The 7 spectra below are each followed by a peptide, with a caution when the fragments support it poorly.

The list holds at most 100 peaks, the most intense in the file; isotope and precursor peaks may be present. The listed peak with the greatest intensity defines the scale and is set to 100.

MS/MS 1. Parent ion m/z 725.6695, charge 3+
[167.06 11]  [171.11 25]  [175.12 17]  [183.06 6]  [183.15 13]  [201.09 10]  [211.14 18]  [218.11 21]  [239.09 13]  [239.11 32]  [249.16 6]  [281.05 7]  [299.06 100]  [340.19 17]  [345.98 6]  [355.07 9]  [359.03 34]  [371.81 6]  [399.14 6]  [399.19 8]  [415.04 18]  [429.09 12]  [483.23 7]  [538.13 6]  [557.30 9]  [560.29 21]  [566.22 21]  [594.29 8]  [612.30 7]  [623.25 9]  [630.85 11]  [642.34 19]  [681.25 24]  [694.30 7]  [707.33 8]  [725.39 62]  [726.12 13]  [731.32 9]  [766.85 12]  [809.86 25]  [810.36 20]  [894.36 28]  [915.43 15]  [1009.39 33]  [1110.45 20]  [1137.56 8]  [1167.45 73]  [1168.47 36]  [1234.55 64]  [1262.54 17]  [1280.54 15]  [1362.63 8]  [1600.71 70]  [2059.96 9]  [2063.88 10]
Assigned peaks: no assignments
Candidate peptides: no reliable match
Precursor neutral mass: 2173.987 Da

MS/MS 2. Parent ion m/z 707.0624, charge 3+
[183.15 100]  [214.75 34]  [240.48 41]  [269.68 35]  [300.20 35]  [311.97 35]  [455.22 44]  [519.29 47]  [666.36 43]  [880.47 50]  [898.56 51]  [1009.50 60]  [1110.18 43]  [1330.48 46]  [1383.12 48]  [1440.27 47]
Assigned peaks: {"666.36": "b12++", "880.47": "y16++"}
Candidate peptides:
* LVFGMEKGQIVELATRATR [0.45]
* none of these [0.55]
Precursor neutral mass: 2118.165 Da

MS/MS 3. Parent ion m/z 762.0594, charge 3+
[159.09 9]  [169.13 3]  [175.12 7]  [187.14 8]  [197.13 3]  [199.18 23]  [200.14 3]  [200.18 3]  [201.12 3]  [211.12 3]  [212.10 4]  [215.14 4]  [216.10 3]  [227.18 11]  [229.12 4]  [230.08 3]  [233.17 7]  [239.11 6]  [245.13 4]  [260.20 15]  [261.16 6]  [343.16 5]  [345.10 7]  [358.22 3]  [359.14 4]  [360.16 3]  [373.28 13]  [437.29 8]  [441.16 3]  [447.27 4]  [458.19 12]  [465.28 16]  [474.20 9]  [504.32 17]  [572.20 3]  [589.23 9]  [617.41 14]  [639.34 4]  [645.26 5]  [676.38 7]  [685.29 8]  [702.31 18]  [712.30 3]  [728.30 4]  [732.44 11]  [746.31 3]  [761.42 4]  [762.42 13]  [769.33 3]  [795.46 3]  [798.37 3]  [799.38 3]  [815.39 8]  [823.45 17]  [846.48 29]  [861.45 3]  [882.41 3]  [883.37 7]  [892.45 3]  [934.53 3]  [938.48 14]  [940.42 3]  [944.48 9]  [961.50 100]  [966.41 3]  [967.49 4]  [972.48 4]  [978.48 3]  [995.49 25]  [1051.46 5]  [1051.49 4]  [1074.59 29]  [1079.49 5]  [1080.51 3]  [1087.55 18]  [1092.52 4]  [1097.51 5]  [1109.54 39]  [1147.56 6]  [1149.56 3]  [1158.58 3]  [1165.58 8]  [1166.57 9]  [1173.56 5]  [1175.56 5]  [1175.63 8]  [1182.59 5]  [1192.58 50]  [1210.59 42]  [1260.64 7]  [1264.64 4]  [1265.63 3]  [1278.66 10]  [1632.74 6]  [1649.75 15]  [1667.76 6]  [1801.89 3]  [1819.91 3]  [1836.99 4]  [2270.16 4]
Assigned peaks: no assignments
Candidate peptides: unassigned
Precursor neutral mass: 2283.156 Da

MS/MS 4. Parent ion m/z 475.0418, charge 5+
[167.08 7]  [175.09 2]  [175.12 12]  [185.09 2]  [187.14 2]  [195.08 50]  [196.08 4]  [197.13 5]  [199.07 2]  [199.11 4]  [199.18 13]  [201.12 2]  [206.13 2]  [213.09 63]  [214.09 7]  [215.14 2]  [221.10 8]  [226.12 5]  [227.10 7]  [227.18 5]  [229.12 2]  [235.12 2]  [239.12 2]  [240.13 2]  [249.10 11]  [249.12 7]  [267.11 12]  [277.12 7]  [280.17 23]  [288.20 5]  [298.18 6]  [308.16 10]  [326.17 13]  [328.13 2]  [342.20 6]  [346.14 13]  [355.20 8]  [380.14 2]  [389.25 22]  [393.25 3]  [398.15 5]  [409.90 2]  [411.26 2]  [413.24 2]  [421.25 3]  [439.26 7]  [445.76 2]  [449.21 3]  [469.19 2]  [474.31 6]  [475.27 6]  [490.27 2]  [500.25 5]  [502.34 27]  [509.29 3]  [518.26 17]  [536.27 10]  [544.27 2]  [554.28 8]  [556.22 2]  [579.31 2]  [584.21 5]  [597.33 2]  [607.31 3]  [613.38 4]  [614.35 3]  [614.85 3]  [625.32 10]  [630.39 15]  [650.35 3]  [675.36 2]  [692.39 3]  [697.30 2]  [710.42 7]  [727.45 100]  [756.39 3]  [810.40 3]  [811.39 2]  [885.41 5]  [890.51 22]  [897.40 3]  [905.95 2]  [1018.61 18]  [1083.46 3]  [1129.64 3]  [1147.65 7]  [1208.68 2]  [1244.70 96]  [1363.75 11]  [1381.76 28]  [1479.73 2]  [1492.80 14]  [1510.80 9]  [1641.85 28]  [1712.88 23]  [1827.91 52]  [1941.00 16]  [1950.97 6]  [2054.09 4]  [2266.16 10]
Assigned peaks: no assignments
Candidate peptides: no reliable match
Precursor neutral mass: 2370.173 Da

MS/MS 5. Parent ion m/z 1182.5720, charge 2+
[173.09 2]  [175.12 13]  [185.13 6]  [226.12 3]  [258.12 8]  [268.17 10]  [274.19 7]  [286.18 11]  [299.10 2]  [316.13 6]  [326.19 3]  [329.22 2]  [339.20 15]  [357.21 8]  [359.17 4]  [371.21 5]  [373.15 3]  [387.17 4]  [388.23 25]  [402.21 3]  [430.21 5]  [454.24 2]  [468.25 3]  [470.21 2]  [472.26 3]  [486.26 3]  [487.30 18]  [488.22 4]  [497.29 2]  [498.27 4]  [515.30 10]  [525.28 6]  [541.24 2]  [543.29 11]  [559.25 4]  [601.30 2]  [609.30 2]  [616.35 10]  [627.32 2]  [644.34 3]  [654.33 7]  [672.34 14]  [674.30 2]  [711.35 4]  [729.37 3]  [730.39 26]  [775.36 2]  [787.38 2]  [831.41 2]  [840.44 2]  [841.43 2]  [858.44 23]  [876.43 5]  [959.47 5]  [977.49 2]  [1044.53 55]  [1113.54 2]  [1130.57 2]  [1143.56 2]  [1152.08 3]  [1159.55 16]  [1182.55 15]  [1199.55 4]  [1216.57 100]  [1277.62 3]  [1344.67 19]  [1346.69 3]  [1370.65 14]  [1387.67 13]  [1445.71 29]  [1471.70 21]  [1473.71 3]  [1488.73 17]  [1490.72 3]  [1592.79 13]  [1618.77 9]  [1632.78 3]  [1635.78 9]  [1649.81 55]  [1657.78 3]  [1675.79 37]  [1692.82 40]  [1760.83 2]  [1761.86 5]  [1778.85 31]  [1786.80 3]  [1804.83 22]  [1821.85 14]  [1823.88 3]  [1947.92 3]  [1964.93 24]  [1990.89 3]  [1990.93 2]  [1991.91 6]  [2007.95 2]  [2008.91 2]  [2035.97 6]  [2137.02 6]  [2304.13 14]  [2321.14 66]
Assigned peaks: no assignments
Candidate peptides: no reliable match
Precursor neutral mass: 2363.129 Da

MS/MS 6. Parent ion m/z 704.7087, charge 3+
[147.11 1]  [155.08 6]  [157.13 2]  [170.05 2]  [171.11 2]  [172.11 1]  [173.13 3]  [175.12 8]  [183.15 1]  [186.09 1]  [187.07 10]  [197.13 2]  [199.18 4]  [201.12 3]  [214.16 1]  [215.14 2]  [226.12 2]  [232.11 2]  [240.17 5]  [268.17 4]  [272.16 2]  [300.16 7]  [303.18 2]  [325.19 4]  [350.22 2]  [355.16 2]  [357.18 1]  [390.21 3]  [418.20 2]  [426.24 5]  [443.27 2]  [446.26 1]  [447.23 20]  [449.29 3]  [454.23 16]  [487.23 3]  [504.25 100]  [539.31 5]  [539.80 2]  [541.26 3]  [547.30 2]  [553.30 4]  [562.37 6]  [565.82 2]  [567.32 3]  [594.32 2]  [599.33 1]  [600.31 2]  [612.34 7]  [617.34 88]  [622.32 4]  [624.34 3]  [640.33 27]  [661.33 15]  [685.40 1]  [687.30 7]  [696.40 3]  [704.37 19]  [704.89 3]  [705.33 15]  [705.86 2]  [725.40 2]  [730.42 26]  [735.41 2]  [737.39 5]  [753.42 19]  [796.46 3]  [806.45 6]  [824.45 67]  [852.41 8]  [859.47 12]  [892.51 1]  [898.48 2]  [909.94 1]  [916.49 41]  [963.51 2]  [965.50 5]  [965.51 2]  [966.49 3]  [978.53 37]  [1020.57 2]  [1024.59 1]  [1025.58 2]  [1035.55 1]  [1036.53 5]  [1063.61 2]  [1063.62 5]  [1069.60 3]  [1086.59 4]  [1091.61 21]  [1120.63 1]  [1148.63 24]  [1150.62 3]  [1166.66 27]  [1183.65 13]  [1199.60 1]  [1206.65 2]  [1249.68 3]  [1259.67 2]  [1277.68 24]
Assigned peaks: no assignments
Candidate peptides: none found
Precursor neutral mass: 2111.104 Da

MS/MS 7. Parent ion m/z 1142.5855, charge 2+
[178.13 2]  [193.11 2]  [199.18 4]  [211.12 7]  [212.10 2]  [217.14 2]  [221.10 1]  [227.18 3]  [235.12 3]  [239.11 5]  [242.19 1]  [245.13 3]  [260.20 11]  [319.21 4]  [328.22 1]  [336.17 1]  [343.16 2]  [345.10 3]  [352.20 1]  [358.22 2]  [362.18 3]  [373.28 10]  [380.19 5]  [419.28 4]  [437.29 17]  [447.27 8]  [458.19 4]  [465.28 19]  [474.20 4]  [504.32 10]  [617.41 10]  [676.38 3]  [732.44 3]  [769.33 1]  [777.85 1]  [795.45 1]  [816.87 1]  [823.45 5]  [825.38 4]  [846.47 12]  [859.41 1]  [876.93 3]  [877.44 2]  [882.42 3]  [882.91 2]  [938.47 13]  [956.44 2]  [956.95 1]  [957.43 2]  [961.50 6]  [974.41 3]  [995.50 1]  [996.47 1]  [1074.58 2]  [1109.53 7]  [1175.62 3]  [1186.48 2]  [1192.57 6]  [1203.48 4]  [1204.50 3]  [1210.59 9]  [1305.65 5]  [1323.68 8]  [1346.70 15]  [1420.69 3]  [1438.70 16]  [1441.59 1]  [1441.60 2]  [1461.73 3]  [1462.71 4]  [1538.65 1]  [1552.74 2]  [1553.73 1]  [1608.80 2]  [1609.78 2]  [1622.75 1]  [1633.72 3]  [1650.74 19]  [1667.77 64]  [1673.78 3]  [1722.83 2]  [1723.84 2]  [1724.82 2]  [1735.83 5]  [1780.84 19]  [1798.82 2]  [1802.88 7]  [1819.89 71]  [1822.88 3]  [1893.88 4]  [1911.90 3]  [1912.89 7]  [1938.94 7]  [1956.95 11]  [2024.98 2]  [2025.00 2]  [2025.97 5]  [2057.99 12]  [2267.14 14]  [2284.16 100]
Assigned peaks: no assignments
Candidate peptides: no peptide assigned
Precursor neutral mass: 2283.156 Da

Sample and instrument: The sample material stems from Enterobacter cloacae. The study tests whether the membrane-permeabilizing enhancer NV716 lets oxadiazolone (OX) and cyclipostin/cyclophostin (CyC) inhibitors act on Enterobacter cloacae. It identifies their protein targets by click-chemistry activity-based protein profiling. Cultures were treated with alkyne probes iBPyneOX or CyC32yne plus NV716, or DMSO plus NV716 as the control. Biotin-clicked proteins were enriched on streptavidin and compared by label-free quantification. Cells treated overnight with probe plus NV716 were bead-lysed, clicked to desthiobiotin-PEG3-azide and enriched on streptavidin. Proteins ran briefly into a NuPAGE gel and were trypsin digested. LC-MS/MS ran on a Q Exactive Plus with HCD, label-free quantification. Proteolysis was carried out with trypsin. Instrument for these spectra: Q Exactive Plus. Fragment peaks have been charge-reduced to 1+ wherever their charge could be determined.